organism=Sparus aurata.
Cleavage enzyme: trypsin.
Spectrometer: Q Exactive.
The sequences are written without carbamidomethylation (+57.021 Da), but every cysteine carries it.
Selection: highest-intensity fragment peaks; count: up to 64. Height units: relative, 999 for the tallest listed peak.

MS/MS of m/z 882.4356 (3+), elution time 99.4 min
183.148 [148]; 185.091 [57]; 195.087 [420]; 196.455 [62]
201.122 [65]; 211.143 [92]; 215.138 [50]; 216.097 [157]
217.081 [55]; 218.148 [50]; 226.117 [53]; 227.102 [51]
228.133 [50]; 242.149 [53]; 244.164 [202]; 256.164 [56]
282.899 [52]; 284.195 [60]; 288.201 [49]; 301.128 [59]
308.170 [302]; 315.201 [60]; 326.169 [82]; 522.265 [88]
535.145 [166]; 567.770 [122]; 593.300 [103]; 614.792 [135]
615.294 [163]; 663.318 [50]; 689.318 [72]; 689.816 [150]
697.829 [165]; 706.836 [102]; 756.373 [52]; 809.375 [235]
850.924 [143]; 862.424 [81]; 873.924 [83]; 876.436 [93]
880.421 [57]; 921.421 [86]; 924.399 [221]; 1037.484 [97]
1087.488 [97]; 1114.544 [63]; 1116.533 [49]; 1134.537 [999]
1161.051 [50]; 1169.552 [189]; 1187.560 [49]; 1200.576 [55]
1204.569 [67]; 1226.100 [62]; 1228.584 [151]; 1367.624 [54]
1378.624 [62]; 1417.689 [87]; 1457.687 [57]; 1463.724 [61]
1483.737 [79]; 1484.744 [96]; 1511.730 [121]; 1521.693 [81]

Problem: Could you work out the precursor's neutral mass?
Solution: The expression (m/z − 1.00728) × 3 evaluates to 2644.285 Da.

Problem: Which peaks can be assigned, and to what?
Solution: {"522.265": "y4", "593.300": "y5", "809.375": "y7", "924.399": "y8", "1037.484": "y9", "1134.537": "y10", "567.770": "y10²⁺", "1417.689": "y13", "1169.552": "y20²⁺", "1226.100": "y21²⁺", "195.087": "b2", "308.170": "b3", "1114.544": "b9", "1228.584": "b10", "614.792": "b10²⁺", "663.318": "b11²⁺", "706.836": "b12²⁺", "1511.730": "b13", "756.373": "b13²⁺", "1116.533": "y10-H2O", "1161.051": "y20-NH3²⁺", "697.829": "b12-H2O²⁺", "1483.737": "a13", "183.148": "internal-LP-CO", "185.091": "internal-PS", "211.143": "internal-LP", "217.081": "internal-SE", "326.169": "internal-LPD", "615.294": "b10²⁺ M+1", "1484.744": "a13 M+1"}

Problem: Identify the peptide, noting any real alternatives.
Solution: {"GHLPDRYQFNPSVPLDSEAPSYR": "good"}

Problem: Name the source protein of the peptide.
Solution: Interferon-induced protein 44-like (LOC115591089, A0A671V4W5), residues 390 to 412.